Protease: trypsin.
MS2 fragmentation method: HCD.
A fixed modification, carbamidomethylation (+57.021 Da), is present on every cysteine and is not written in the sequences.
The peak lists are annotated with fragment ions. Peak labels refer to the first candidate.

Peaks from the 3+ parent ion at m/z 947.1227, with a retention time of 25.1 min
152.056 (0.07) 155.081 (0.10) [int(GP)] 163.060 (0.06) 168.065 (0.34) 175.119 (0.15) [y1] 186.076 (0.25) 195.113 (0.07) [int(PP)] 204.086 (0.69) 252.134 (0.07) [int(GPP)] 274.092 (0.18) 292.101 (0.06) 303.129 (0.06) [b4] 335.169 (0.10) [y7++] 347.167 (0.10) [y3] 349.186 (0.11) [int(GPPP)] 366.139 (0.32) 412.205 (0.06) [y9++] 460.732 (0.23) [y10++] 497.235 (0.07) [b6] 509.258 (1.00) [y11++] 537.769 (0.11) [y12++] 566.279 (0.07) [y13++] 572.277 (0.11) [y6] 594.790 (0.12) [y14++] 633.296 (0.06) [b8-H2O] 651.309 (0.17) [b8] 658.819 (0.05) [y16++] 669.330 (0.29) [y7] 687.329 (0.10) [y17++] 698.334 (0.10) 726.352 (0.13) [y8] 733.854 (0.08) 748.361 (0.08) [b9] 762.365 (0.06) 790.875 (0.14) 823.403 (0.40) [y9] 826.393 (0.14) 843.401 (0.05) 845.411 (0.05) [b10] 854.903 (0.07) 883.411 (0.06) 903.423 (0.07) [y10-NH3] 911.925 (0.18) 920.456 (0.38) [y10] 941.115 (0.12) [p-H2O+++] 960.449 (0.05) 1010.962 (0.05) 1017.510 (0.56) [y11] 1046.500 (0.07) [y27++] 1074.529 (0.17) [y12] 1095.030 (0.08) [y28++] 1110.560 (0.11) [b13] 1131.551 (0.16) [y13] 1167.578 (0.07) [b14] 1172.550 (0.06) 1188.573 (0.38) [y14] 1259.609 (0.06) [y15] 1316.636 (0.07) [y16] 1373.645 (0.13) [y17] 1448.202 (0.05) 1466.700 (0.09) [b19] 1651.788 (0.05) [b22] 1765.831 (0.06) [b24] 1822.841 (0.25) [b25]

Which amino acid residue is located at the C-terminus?
Arginine [R].

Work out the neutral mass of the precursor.
The value is 2838.346 Da, the product of (m/z − 1.00728) and 3.

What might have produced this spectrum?
STGGPPPGPPPPAGGGGGAGGAGGGPPPGPPGAGDR
Posterior probability: 99%

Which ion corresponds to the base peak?
The peak at m/z 509.258 is the ion y11++, which here means the last 11 residues (PPPGPPGAGDR), charge 2+.